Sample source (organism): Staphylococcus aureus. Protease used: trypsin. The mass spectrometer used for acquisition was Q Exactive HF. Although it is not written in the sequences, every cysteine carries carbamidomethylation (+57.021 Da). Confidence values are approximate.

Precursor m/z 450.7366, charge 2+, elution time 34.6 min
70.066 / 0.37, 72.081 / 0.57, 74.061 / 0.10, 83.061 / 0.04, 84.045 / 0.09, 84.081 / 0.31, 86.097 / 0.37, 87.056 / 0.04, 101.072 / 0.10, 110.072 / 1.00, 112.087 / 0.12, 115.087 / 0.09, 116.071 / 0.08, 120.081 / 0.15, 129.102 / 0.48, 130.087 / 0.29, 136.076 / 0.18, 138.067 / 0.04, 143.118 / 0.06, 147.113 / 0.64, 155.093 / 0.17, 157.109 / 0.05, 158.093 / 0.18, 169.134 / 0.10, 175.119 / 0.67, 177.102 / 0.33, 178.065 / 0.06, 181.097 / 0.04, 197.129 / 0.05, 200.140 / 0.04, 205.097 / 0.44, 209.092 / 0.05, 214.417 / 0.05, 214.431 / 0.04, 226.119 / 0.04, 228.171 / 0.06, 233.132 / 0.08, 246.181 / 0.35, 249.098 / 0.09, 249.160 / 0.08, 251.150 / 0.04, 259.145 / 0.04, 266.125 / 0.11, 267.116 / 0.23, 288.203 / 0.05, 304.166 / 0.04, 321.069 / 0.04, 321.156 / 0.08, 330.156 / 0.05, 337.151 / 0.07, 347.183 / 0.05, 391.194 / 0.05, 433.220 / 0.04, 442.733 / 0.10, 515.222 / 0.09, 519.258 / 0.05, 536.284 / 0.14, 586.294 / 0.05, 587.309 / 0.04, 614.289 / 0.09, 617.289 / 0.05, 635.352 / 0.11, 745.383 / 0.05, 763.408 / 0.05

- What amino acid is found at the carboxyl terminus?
  Arginine, i.e. R.

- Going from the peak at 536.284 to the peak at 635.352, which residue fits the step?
  Observed difference: 99.068. Matching residue: valine (V). Residue mass: 99.068.

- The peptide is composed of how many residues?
  Length: 7 residues.

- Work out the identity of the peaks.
  y1 +R	175.119
y4 +PTY	536.284
y5 +V	635.352
y6 +Q	763.408
b2 +HQ	266.125
y1-H2O	157.109
y1-NH3	158.093
y2-NH3	321.156
y4-NH3	519.258
b2-NH3	249.098
b3-H2O	347.183
P immonium	70.066
V immonium	72.081
T immonium	74.061
Q-NH3 immonium	84.045
Q immonium	101.072
H immonium	110.072
R-NH3 immonium	112.087
Y immonium	136.076

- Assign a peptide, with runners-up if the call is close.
  HQVPTYR, 95%

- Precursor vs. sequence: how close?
  Expected m/z 450.7380; deviation -3.0 ppm.

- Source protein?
  Type II NADH:quinone oxidoreductase (yjlD, A0AB72YRR8), residues 257 to 263 (not unique: other genes encoding it, 3).

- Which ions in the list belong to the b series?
  b2.

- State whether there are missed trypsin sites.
  None present.